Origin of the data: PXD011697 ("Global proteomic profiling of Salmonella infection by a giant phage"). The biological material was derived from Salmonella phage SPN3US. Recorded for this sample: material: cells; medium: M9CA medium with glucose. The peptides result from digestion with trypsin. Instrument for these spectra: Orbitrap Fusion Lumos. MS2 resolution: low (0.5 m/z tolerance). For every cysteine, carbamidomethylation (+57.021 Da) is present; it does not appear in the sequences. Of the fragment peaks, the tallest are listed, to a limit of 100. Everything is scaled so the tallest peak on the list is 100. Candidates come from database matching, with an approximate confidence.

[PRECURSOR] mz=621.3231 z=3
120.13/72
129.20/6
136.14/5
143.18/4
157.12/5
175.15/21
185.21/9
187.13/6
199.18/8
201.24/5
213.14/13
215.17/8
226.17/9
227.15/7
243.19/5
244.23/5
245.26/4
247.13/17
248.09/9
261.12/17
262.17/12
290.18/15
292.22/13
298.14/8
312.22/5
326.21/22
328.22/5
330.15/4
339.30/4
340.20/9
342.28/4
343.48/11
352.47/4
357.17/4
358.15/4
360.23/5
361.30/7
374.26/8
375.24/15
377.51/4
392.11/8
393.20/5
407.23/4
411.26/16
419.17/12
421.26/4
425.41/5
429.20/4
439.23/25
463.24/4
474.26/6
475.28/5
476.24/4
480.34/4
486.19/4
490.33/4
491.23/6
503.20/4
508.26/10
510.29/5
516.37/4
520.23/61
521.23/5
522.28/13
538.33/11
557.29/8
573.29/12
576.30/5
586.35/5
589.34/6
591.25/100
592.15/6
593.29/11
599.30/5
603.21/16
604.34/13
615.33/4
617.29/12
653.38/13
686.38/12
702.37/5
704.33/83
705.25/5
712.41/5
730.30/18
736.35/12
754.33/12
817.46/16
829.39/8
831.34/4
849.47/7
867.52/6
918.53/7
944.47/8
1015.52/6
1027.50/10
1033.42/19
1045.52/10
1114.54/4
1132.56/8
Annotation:
175.15 y1
290.18 y2
419.17 y3
520.23 y4
591.25 y5
704.33 y6
817.46 y7
918.53 y8
1033.42 y9
1132.56 y10
292.22 b3
617.29 b6
730.30 b7
829.39 b8
944.47 b9
1045.52 b10
157.12 y1-H2O
503.20 y4-NH3
573.29 y5-H2O
686.38 y6-H2O
1015.52 y9-H2O
508.26 y9-H2O^2
486.19 b5-H2O
599.30 b6-H2O
1027.50 b10-H2O
120.13 immonium F
521.23 y4 13C
592.15 y5 13C
705.25 y6 13C
Suggested sequence: SGFPDLLVDTLLATEDR [0.99]
Formula: C82H132N20O29; Calculated mass: 1860.9469 Da; Share of listed intensity explained: 51%; Stretches of unproven order: S1-F3, P4-L6